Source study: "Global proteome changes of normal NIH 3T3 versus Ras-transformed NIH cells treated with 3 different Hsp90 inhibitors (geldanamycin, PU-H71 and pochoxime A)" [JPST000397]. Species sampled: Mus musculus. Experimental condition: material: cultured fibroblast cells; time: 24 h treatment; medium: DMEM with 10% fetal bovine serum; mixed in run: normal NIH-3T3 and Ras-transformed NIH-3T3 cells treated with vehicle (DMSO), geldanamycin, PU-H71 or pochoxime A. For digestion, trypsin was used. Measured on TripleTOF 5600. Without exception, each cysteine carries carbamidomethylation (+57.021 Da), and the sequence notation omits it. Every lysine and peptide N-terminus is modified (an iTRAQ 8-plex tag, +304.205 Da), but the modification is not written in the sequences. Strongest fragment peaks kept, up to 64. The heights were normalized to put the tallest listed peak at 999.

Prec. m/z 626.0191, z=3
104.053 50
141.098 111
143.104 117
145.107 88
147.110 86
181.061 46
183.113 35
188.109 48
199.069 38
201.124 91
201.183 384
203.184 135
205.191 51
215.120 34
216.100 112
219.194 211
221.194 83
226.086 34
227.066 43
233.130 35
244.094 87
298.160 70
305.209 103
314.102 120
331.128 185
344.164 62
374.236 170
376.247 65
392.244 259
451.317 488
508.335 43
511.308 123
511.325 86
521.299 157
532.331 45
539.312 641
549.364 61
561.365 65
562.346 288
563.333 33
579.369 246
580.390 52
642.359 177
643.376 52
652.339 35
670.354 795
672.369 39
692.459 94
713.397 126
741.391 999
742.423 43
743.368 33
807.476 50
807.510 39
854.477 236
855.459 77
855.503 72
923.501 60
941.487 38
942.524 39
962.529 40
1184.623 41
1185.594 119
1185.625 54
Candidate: SFMALSQDIQK
Probability correct: 99%
Calculated mass: 1875.0385 Da; Precursor mass error: -1.6 ppm; Backbone bonds with an ion: 9 of 10; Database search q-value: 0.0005; From protein: Caprin-1 (Caprin1, Q60865); Protein positions: 113-123; Precursor neutral mass: 1875.035 Da
Fragment matches: 451.317 -> y_1, 579.369 -> y_2, 692.459 -> y_3, 807.476 -> y_4, 392.244 -> b_1, 539.312 -> b_2, 670.354 -> b_3, 741.391 -> b_4, 854.477 -> b_5, 561.365 -> y_2-H2O, 562.346 -> y_2-NH3, 521.299 -> b_2-H2O, 652.339 -> b_3-H2O, 923.501 -> b_6-H2O, 511.325 -> a_2, 642.359 -> a_3, 713.397 -> a_4, 183.113 -> int LS-H2O, 201.124 -> int LS, 244.094 -> int QD, 104.053 -> imm. M, 305.209 -> cleaved tag